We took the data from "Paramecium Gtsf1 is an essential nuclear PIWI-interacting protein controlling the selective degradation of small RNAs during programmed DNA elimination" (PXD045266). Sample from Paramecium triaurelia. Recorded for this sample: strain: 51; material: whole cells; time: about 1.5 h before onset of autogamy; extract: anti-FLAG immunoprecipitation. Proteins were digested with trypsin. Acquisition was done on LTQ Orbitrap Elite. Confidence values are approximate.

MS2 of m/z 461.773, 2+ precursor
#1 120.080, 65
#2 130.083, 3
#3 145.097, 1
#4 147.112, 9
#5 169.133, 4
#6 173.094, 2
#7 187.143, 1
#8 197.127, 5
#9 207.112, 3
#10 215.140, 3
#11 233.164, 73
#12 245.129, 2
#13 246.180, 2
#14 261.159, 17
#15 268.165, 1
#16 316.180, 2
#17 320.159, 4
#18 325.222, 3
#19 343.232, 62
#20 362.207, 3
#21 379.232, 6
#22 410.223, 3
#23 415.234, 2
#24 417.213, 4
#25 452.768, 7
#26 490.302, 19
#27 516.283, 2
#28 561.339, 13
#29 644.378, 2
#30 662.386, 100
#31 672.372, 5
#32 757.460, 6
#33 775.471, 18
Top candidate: FLTAFPVK (99%)
Formula: C47H71N9O10
Matched intensity: 96%
Cleavages seen: 7 of 7
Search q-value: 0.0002
Source protein: Uncharacterized protein (POCTA_138.1.T0090058, A0A8S1SCR8)
Precursor neutral mass: 921.531 Da
Residues the ladder does not order: none
Ion assignments:
#1 120.080, 65 = Imm-F
#2 130.083, 3 = ?
#3 145.097, 1 = internal-TA-CO
#4 147.112, 9 = y1
#5 169.133, 4 = internal-PV-CO
#6 173.094, 2 = internal-TA
#7 187.143, 1 = internal-LT-CO
#8 197.127, 5 = internal-PV
#9 207.112, 3 = ?
#10 215.140, 3 = internal-LT
#11 233.164, 73 = a2
#12 245.129, 2 = internal-FP
#13 246.180, 2 = y2
#14 261.159, 17 = b2
#15 268.165, 1 = ?
#16 316.180, 2 = ?
#17 320.159, 4 = internal-TAF
#18 325.222, 3 = y3-H2O
#19 343.232, 62 = y3
#20 362.207, 3 = b3
#21 379.232, 6 = y7-H2O²⁺
#22 410.223, 3 = ?
#23 415.234, 2 = b4-H2O
#24 417.213, 4 = internal-TAFP
#25 452.768, 7 = prec-H2O²⁺
#26 490.302, 19 = y4
#27 516.283, 2 = ?
#28 561.339, 13 = y5
#29 644.378, 2 = y6-H2O
#30 662.386, 100 = y6
#31 672.372, 5 = ?
#32 757.460, 6 = y7-H2O
#33 775.471, 18 = y7